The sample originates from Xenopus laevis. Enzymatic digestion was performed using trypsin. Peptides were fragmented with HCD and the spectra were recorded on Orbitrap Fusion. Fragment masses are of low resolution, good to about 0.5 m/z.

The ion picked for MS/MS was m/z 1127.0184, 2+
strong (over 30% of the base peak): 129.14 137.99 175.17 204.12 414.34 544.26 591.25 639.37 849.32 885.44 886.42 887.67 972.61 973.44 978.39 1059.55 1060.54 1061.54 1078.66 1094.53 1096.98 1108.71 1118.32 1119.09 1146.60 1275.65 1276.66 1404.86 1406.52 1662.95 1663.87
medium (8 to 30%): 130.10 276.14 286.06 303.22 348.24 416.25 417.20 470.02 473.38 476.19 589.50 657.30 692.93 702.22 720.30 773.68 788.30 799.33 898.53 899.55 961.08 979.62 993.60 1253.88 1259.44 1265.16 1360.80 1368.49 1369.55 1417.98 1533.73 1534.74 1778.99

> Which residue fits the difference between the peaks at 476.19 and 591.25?
The distance between the peaks is 115.06, which fits the residue mass of aspartate (D), 115.03.

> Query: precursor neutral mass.
That works out to 2252.022 Da: (m/z − 1.00728) × 2.

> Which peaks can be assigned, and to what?
y7+ 885.44
prec-H2O++ 1118.32
y10+ 1146.60
y4+ 544.26
y5-H2O+ 639.37
y8+ 972.61
y12+ 1404.86
y9+ 1059.55
y11+ 1275.65
y11+ isotope 1276.66
b5+ 591.25
y7+ isotope 886.42
y1+ 175.17
y14+ isotope 1663.87
y8+ isotope 973.44
y9+ isotope 1060.54
b7+ 849.32
y14+ 1662.95
b8+ 978.39
b6+ 720.30
b12+ 1368.49
y2+ 303.22
y3+ 416.25
b12+ isotope 1369.55
y6+ 788.30
y5+ 657.30
b4+ 476.19
b6-H2O+ 702.22
b2+ 276.14
y13+ 1533.73
y2-NH3+ 286.06

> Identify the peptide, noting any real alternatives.
1. KFAEDEEEESSSPMLQIQR (99%)

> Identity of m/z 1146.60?
Assignment for m/z 1146.60: y10+, i.e. the last 10 residues (SSSPMLQIQR), charge 1+.